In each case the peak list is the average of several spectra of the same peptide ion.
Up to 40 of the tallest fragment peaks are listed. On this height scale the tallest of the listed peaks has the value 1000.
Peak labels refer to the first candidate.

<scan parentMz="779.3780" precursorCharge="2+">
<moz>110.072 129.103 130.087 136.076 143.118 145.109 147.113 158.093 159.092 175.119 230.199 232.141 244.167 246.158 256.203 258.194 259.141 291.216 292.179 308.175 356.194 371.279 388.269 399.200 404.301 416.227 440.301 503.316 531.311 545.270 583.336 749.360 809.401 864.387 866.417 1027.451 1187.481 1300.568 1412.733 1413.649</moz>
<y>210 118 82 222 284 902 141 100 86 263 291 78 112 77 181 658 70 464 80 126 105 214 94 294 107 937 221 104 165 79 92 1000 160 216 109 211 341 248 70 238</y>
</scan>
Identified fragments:
- y7, 749.360
- y4, 416.227
- cleaved tag, 145.109
- b1, 258.194
- y10, 1187.481
- y4-17, 399.200
- a1, 230.199
- y1, 175.119
- y11, 1300.568
- immonium Y, 136.076
- y8, 864.387
- b2, 371.279
- y9, 1027.451
- b3, 531.311
- b5, 809.401
- b6, 866.417
- a3, 503.316
- y1-17, 158.093
- y5, 545.270
- y2, 232.141
Suggested sequence: [+144.1021]-LIC[+57.0215]YDGFEPSGR - near certain
Modifications: an iTRAQ 4-plex tag on the N-terminus and carbamidomethylation on C3 | Calculated monoisotopic mass: 1556.7415 Da | Backbone bonds with an ion: 10 of 11

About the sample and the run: Sample source (organism): Plasmodium falciparum. Note that fragmentation was by HCD.